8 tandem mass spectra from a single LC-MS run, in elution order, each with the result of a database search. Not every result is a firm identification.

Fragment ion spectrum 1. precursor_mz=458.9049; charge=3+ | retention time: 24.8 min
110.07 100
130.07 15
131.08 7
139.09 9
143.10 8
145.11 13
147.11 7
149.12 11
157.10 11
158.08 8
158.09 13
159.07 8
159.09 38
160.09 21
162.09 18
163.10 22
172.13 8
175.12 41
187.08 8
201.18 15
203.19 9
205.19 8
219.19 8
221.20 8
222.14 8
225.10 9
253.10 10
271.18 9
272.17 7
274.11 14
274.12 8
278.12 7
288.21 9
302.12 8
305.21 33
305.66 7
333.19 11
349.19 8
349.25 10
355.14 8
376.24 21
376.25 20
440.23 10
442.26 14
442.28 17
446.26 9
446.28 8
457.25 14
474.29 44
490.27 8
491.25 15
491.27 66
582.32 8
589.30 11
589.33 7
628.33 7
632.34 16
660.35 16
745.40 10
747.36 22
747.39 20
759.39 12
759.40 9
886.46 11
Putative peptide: [iTRAQ8plex]-ADHSADWLR
Assignment confidence: near certain, 99%
Matched intensity: 47%; Organism: Felis catus; Measured neutral mass: 1373.693 Da
Annotation:
- H immonium, 110.07
- y1-NH3, 158.09
- W immonium, 159.09
- y1, 175.12
- y2-NH3, 271.18
- y2, 288.21
- intact tag, 305.21
- b3-H2O++, 305.66
- b4-H2O++, 349.19
- b1, 376.25
- y3-NH3, 457.25
- y3, 474.29
- b2, 491.27
- y4, 589.30
- b3, 628.33
- y5, 660.35
- y6, 747.39

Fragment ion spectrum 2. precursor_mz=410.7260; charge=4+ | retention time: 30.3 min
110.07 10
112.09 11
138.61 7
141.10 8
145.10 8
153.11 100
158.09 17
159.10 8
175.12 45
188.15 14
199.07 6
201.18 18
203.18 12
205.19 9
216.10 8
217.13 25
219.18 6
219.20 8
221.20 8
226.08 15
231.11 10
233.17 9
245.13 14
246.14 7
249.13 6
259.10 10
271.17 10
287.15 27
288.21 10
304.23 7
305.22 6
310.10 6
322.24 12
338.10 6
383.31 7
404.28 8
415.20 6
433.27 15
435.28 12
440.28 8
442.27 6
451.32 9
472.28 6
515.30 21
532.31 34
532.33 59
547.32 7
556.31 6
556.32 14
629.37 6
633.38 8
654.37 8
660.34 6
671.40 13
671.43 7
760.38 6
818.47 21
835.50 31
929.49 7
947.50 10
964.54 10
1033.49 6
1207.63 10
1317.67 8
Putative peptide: [iTRAQ8plex]-QNEEFRPFIR
Assignment confidence: near certain, 99%
Matched intensity: 35%; Organism: Felis catus; Measured neutral mass: 1638.875 Da
Annotation:
- R-NH3 immonium, 112.09
- y1-NH3, 158.09
- y1, 175.12
- y2-NH3, 271.17
- y2, 288.21
- b1, 433.27
- y3, 435.28
- y4-NH3, 515.30
- y4, 532.33
- b2, 547.32
- y5-NH3, 671.40
- y6-NH3, 818.47
- y6, 835.50
- y7-NH3, 947.50
- y7, 964.54
- y9, 1207.63

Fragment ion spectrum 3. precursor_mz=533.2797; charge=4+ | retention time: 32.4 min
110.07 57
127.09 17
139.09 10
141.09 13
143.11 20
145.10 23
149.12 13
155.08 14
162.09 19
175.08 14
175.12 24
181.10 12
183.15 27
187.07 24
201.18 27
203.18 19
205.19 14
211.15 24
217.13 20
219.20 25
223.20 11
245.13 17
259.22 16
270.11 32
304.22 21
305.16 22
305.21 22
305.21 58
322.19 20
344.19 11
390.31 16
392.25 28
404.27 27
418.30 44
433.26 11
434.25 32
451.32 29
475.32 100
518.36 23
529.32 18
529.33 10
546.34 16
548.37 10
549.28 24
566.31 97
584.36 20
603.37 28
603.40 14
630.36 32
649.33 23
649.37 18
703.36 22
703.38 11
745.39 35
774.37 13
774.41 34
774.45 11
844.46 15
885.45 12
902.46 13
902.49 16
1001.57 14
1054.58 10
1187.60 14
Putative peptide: [iTRAQ8plex]-LGAGPGDAGEVQAHPFFR
Assignment confidence: near certain, 99%
Matched intensity: 44%; Organism: Felis catus; Measured neutral mass: 2129.090 Da
Annotation:
- H immonium, 110.07
- y1, 175.12
- int(PGD), 270.11
- y2-NH3, 305.16
- intact tag, 305.21
- y2, 322.19
- a1, 390.31
- b1, 418.30
- b2, 475.32
- a3, 518.36
- b3, 546.34
- y4-NH3, 549.28
- y4, 566.31
- b4, 603.37
- y5, 703.36
- y6, 774.41
- y7-NH3, 885.45
- y7, 902.46
- y10, 1187.60

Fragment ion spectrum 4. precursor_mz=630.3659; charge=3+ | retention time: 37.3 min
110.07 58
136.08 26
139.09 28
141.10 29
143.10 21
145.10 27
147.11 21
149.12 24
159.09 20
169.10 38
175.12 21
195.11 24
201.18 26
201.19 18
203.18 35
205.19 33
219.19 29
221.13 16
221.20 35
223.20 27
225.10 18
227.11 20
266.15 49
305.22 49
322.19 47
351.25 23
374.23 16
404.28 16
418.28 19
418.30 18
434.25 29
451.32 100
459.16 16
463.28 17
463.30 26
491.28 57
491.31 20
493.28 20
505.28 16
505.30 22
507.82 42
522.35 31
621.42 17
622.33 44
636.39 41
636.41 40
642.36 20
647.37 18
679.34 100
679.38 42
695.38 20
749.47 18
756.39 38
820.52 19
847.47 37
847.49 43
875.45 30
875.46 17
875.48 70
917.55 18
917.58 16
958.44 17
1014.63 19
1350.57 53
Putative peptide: [iTRAQ8plex]-WMGPVPPAINAK[iTRAQ8plex]
Assignment confidence: near certain, 99%
Matched intensity: 33%; Organism: Felis catus; Measured neutral mass: 1888.076 Da
Annotation:
- W immonium, 159.09
- int(PPA), 266.15
- y1, 451.32
- a1, 463.30
- b1, 491.28
- y7++, 507.82
- y2, 522.35
- b2, 622.33
- y3, 636.39
- b3, 679.34
- y4, 749.47
- y5, 820.52
- b5, 875.48
- y6, 917.58
- y7, 1014.63

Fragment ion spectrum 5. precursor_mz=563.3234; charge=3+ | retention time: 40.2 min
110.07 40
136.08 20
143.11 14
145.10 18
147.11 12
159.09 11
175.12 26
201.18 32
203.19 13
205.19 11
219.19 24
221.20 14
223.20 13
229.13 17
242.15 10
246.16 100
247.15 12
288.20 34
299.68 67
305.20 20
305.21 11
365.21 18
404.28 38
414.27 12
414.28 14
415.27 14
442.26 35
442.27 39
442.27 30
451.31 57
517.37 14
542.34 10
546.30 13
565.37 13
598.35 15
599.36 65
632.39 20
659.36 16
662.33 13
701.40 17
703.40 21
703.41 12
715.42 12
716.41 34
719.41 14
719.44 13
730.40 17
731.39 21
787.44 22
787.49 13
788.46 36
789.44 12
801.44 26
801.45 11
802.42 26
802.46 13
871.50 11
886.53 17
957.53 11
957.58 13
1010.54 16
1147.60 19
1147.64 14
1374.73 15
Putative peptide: unassigned
Measured neutral mass: 1686.948 Da

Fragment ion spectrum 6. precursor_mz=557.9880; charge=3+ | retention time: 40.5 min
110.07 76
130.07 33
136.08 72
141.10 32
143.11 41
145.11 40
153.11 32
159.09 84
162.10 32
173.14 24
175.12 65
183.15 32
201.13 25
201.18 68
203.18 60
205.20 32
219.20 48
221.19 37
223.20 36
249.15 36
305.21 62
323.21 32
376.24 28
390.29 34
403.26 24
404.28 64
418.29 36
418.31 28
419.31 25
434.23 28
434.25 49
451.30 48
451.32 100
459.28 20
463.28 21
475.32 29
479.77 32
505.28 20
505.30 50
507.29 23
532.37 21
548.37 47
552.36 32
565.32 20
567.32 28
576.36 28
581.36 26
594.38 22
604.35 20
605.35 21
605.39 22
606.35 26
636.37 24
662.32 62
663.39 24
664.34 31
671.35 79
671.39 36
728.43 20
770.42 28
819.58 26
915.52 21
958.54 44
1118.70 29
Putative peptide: no peptide assigned
Measured neutral mass: 1670.942 Da

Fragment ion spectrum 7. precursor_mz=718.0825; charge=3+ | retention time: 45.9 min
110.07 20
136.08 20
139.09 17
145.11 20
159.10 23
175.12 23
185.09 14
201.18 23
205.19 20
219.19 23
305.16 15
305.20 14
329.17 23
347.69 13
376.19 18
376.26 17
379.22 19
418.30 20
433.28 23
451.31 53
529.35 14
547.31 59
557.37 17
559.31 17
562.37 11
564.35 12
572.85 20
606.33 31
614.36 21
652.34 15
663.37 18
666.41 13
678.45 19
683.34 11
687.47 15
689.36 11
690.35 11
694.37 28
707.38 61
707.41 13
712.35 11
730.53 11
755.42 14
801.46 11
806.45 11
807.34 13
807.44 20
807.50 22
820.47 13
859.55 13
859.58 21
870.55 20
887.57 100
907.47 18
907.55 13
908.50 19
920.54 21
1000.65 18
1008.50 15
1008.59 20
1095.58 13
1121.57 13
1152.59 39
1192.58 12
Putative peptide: [iTRAQ8plex]-RLIAELGSTSITNLGFR
Assignment confidence: very likely, 95%
Matched intensity: 32%; Organism: Felis catus; Measured neutral mass: 2151.226 Da
Annotation:
- y1, 175.12
- y2-NH3, 305.16
- b2-NH3, 557.37
- b8-NH3++, 564.35
- b8++, 572.85
- y5, 606.33
- b3, 687.47
- y13-NH3++, 689.36
- y6-NH3, 690.35
- y6, 707.38
- y7, 820.47
- b5-NH3, 870.55
- b5, 887.57
- b6, 1000.65
- y10, 1095.58
- y11, 1152.59

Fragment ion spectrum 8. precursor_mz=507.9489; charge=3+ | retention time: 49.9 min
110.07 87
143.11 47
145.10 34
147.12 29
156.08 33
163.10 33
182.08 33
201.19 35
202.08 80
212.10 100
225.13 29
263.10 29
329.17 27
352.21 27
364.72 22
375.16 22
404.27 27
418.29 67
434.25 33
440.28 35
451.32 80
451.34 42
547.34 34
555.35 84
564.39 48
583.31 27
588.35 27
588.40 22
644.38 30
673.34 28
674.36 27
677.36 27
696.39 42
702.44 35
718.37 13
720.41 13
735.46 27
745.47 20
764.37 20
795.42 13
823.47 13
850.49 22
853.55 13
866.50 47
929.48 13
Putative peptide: no confident match
Measured neutral mass: 1520.825 Da

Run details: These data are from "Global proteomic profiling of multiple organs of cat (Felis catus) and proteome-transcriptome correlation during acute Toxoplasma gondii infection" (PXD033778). Species sampled: Felis catus. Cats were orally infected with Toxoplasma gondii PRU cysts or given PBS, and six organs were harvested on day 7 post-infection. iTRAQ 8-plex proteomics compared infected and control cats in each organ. Experimental condition: time: 7 days post-infection. Proteins were proteolysed with trypsin. What were the spectra measured on? TripleTOF 5600.